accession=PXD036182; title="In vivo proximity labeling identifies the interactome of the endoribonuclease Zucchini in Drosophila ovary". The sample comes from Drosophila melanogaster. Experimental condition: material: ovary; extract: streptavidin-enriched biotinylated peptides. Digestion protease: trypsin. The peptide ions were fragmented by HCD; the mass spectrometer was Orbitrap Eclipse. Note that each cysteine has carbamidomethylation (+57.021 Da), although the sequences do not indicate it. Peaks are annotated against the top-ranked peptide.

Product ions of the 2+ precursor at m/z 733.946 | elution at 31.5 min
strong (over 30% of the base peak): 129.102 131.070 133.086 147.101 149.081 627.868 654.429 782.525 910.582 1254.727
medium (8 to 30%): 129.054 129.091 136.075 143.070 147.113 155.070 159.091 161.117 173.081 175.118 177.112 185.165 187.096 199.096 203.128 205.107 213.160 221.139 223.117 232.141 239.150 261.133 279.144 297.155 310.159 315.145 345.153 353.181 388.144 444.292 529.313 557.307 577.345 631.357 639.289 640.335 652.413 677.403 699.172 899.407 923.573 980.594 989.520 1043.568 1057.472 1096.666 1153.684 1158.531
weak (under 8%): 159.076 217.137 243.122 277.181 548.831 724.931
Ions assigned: 175.118 [y1+], 232.141 [y2+], 444.292 [y4+], 654.429 [y6+], 782.525 [y7+], 910.582 [y8+], 1096.666 [y9+], 548.831 [y9++], 1153.684 [y10+], 577.345 [y10++], 1254.727 [y11+], 627.868 [y11++], 677.403 [y12++], 213.160 [b2+], 557.307 [b5+], 185.165 [a2+], 529.313 [a5+], 345.153 [internal TGW], 159.091 [immonium W]
Possible identities:
1. LVTGWQKPIVIGR [firm, 99%]
PTMs: none; Elemental formula: C69H115N19O16; Intensity explained: 37%; Bonds covered: 10 of 12; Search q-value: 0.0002; Residues the ladder does not order: P8-I9, V10-I11